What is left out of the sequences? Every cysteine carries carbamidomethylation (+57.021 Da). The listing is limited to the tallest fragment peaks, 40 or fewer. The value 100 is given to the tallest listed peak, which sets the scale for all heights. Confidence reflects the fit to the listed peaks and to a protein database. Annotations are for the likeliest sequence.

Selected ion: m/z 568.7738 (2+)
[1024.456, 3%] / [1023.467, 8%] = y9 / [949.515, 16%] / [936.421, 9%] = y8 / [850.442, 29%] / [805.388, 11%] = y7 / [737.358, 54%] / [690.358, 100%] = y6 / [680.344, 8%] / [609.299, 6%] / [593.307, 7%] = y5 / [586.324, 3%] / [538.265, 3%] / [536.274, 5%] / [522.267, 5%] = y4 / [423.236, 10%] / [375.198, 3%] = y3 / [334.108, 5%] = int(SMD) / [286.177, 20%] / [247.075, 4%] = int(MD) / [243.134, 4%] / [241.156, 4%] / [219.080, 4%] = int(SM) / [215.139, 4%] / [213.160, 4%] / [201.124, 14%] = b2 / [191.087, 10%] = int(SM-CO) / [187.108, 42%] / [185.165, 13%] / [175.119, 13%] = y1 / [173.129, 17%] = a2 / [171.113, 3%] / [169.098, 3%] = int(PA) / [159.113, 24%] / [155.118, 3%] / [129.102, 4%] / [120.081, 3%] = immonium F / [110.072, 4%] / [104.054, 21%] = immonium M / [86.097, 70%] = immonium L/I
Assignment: LSMDPAFAER [99%]
Mods: none; Error: -0.1 ppm; Intensity explained: 53%; Backbone bonds with an ion: 8 of 9; Source protein: ABC transporter domain-containing protein (SRIMR7_31535, A0ABY3Z8R0); Precursor neutral mass: 1135.533 Da; Residues whose order the peaks leave open: A8-E9

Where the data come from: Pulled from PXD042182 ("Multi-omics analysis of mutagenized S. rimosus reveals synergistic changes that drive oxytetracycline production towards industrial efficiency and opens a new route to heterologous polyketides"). Organism: Streptomyces rimosus subsp. rimosus. The digest was prepared with trypsin. The instrument in this experiment was Q Exactive HF. Fragment m/z values are singly charged equivalents where a charge could be assigned, and as recorded otherwise.